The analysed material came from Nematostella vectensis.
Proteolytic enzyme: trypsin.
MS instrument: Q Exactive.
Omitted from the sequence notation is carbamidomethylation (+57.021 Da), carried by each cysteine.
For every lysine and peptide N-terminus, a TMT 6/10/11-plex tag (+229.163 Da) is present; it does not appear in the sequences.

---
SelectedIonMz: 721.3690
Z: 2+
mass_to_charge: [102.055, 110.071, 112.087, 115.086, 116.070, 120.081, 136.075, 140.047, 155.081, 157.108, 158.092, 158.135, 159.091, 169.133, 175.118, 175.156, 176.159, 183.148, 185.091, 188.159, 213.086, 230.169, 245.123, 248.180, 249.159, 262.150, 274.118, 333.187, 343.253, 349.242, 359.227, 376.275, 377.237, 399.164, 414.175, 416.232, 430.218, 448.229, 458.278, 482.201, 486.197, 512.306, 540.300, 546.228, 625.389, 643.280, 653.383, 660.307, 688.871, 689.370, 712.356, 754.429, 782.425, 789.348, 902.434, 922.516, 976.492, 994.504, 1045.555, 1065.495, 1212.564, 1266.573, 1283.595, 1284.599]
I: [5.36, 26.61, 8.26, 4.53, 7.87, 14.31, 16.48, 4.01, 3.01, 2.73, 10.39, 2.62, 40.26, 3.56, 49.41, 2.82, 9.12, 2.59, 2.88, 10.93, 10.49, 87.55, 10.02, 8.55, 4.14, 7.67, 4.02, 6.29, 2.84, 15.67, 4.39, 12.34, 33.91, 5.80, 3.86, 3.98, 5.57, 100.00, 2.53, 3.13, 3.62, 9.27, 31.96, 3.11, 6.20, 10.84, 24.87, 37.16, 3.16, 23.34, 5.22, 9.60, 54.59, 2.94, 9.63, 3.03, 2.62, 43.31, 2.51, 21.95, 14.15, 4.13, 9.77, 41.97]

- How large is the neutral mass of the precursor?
  1440.723 Da; that is (m/z − 1.00728) times 2.

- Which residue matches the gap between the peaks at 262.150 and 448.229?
  The gap is 186.079, which matches tryptophan (W), residue mass 186.079.

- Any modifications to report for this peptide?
  No modifications to list.

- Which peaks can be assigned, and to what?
  102.055	imm. E
112.087	imm. R-NH3
120.081	imm. F
136.075	imm. Y
157.108	y1-H2O
158.092	y1-NH3
159.091	imm. W
175.118	y1
185.091	internal PD-CO
213.086	internal PD
230.169	cleaved tag
245.123	y2-NH3
262.150	y2
274.118	internal WS
349.242	a1
377.237	b1
399.164	internal PDW
430.218	y3-H2O
448.229	y3
486.197	internal PDWS
512.306	a2
540.300	b2
546.228	y4-NH3
625.389	a3
643.280	y5-NH3
653.383	b3
660.307	y5
712.356	precursor-H2O++
754.429	a4
782.425	b4
789.348	y6
902.434	y7
976.492	b6-H2O
994.504	b6
1065.495	y8

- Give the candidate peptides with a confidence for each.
  FYLEPDWSR
Est. probability: 99%